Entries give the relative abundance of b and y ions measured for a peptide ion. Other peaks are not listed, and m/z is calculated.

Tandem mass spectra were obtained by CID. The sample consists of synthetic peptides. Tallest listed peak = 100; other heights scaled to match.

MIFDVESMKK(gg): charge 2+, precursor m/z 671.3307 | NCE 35
245.13   21 [b2]
261.16   21 [y1]
389.25   20 [y2]
392.20   9 [b3]
418.22   3 [y6(2+)]
475.73   2 [y7(2+)]
507.23   26 [b4]
520.29   23 [y3]
541.26   3 [b9(2+)]
549.27   54 [y8(2+)]
606.30   42 [b5]
607.32   69 [y4]
735.34   16 [b6]
736.37   100 [y5]
822.37   8 [b7]
835.43   33 [y6]
950.46   36 [y7]
953.41   11 [b8]
1081.51   7 [b9]
1097.53   80 [y8]
1210.61   3 [y9]

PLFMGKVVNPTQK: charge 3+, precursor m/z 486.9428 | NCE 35
147.11   1 [y1]
211.14   13 [b2]
343.70   1 [y6(2+)]
358.21   7 [b3]
376.22   1 [y3]
387.22   4 [b7(2+)]
393.23   1 [y7(2+)]
436.76   4 [b8(2+)]
457.28   3 [y8(2+)]
473.27   16 [y4]
489.25   1 [b4]
493.78   1 [b9(2+)]
542.30   6 [b10(2+)]
546.27   3 [b5]
551.31   37 [y10(2+)]
587.31   16 [y5]
592.83   3 [b11(2+)]
624.84   100 [y11(2+)]
656.86   6 [b12(2+)]
674.37   6 [b6]
681.38   21 [y12(2+)]
686.38   12 [y6]
773.44   2 [b7]
785.45   8 [y7]
872.51   1 [b8]
970.57   2 [y9]

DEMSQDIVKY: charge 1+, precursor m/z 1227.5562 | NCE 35
376.12   14 [b3]
409.24   17 [y3]
463.15   21 [b4]
522.33   33 [y4]
591.21   28 [b5]
637.36   31 [y5]
706.23   95 [b6]
765.41   10 [y6]
819.32   97 [b7]
852.45   28 [y7]
918.39   100 [b8]
983.49   74 [y8]
1046.48   21 [b9]
1112.53   97 [y9]